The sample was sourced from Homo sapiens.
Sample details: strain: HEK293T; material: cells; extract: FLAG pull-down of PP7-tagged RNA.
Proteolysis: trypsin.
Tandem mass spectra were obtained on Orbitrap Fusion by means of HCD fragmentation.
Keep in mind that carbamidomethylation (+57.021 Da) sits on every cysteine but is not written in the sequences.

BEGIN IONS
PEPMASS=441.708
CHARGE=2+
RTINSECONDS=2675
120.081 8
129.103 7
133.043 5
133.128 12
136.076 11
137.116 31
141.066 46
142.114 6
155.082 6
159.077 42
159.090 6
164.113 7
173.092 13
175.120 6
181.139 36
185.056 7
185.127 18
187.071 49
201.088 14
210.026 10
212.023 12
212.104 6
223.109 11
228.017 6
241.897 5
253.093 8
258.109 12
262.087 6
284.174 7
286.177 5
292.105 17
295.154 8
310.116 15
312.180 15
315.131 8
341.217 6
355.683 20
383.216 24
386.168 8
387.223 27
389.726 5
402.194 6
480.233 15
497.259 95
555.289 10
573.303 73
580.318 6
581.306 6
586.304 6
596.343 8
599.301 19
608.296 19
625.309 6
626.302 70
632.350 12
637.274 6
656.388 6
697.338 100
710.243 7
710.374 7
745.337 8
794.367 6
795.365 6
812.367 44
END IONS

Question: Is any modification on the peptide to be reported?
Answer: Yes, list a heavy SILAC label on R7.

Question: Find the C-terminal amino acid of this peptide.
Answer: Arginine (R)

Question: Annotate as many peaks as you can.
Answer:
159.090: immonium W
185.127: y1
286.177: y2
292.105: b3-H2O
310.116: b3
355.683: y5 2+
387.223: y3
555.289: y4-H2O
573.303: y4

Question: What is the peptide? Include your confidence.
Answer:
1) GDHWTTR(+10) (near certain)

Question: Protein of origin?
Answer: Eukaryotic translation initiation factor 3 subunit G (EIF3G, O75821), residues 162 to 168.